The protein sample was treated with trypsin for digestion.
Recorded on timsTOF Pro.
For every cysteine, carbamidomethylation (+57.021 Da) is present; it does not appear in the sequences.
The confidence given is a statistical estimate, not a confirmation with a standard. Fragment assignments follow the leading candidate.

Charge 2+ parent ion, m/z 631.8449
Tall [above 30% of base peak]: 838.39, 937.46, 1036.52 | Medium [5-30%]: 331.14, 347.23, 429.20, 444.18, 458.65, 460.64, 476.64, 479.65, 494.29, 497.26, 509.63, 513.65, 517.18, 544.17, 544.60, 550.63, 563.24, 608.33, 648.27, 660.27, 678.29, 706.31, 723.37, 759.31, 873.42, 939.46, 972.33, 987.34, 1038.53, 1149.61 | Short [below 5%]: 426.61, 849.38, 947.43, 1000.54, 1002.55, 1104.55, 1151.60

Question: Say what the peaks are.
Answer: 347.23 is y(3)+; 494.29 is y(4)+; 608.33 is y(5)+; 723.37 is y(6)+; 838.39 is y(7)+; 937.46 is y(8)+; 1036.52 is y(9)+; 1149.61 is y(10)+

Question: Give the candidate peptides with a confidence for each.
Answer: ILVVDDNFSLK
Confidence in the match: secure
Alternatives: none found

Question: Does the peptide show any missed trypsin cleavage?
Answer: No missed sites.

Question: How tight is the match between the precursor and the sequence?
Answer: We calculate m/z 631.8532, so the error is -13.1 ppm.